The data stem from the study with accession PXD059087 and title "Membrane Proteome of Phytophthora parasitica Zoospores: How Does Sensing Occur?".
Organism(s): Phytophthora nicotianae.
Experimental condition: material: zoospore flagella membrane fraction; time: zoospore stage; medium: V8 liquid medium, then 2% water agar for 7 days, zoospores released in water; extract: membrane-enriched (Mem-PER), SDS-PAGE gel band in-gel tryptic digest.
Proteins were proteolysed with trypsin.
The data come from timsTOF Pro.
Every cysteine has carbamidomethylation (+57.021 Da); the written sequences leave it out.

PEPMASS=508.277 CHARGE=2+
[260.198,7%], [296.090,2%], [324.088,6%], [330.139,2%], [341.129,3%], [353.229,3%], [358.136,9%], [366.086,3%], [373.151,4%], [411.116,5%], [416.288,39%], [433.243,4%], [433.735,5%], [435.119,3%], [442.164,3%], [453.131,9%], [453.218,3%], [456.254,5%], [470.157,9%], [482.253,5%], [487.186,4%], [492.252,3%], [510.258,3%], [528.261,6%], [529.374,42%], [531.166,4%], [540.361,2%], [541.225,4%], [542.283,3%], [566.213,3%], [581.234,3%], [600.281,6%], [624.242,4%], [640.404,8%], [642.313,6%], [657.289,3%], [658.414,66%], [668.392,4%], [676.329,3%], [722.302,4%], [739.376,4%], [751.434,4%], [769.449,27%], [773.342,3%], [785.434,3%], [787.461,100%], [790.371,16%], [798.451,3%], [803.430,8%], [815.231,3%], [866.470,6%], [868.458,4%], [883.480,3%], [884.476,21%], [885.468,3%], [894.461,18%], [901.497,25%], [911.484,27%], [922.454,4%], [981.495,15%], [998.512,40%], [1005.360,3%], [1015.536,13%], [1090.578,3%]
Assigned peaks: 787.461 (y7) | 658.414 (y6) | 529.374 (y5) | 416.288 (y4) | 769.449 (y7-H2O) | 901.497 (y8) | 884.476 (y8-NH3) | 358.136 (b3) | 470.157 (b4-NH3) | 640.404 (y6-H2O) | 260.198 (y2) | 487.186 (b4) | 883.480 (y8-H2O) | 657.289 (b6) | 330.139 (a3)
Plausible peptides: {"NNEEIGVLK": 0.99}
Molecular formula: C43H74N12O16
Monoisotopic mass: 1014.5346 Da
Intensity explained: 55%
Backbone bonds with an ion: 7 of 8
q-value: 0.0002
Neutral mass: 1014.539 Da
Order taken from the database: L8-K9